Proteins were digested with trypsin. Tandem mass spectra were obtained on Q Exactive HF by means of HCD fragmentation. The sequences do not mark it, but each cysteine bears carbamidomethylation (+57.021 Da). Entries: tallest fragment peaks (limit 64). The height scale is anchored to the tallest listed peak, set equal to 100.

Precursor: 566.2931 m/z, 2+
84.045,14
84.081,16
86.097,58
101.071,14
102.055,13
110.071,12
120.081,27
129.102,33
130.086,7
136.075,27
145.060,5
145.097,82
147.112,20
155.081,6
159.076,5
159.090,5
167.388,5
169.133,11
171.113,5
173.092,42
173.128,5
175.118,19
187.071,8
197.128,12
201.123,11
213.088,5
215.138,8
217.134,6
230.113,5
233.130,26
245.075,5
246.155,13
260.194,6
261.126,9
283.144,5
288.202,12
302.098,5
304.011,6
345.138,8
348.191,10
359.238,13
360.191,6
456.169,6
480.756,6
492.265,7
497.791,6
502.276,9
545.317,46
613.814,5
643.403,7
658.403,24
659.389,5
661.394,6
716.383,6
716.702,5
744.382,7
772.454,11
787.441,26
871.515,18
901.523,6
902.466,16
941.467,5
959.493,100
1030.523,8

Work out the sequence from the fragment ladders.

From precursor m/z 566.2931 and charge 2+, the neutral mass comes to 1130.572 Da.

y ladder, starting at 19.018 for water plus a proton, read from the C-terminus:
y1 175.118: +156.100 = R
y2 246.155: +71.037 = A
y3 359.238: +113.083 = L/I
y4 545.317: +186.079 = W
y5 658.403: +113.086 = L/I
y6 787.441: +129.038 = E
y7 902.466: +115.025 = D
y8 959.493: +57.027 = G
y9 1030.523: +71.030 = A
The whole peptide (MH+) lies 101.06 above the last y ion, matching T

b fragments, read from the N-terminus, starting with one proton (1.007):
b2 173.092: +172.085 = a gap that could be A + T
b3 230.113: +57.021 = G
b4 345.138: +115.025 = D

For the matched peptide, TAGDEIWLAR, the calculated mass is 1130.572 Da. These steps cannot tell L from I.

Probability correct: 0.99
Fragment assignments:
  175.118 y1
  246.155 y2
  359.238 y3
  545.317 y4
  658.403 y5
  787.441 y6
  902.466 y7
  959.493 y8
  1030.523 y9
  173.092 b2
  230.113 b3
  345.138 b4
  155.081 b2-H2O
  456.169 b5-H2O
  145.097 a2
  245.075 DE internal
  302.098 GDE internal
  84.045 imm. E-H2O
  86.097 imm. L/I
  102.055 imm. E
  159.090 imm. W